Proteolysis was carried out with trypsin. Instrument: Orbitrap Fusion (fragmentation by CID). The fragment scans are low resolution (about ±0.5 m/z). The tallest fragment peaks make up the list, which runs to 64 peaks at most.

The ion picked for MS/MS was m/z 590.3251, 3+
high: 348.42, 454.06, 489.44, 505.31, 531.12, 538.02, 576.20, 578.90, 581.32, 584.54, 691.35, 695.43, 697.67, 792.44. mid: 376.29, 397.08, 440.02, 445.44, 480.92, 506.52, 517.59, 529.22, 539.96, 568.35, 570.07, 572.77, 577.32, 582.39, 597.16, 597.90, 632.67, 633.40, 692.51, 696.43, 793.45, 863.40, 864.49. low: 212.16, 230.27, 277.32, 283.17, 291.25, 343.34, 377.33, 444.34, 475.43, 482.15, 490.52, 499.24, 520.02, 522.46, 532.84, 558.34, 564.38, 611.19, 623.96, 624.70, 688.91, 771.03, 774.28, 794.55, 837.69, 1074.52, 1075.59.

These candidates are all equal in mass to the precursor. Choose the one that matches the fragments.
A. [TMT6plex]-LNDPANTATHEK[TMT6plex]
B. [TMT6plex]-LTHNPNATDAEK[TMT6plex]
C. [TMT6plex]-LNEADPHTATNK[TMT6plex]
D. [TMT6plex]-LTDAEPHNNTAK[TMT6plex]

Answer: B, [TMT6plex]-LTHNPNATDAEK[TMT6plex]. Matched fragment ions of the b and y series: 6 for A, 21 for B, 5 for C and 7 for D.

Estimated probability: 0.99
Annotated peaks:
b3²⁺ 291.25
b1 343.34
b4²⁺ 348.42
y1 376.29
y1 M+1 377.33
b2 444.34
b6²⁺ 454.06
y7²⁺ or b7²⁺ 489.44
y2 505.31
y8²⁺ 538.02
b8²⁺ 539.96
y3-H2O 558.34
y3 576.20
y3 M+1 577.32
b3 581.32
b3 M+1 582.39
parent-H2O³⁺ 584.54
b9²⁺ 597.16
b10-H2O²⁺ 623.96
b10²⁺ 632.67
y4 691.35
y4 M+1 692.51
b4 695.43
b4 M+1 696.43
b11²⁺ 697.67
y5 or b5 792.44
y6 863.40
y6 M+1 864.49
y8 1074.52
y8 M+1 1075.59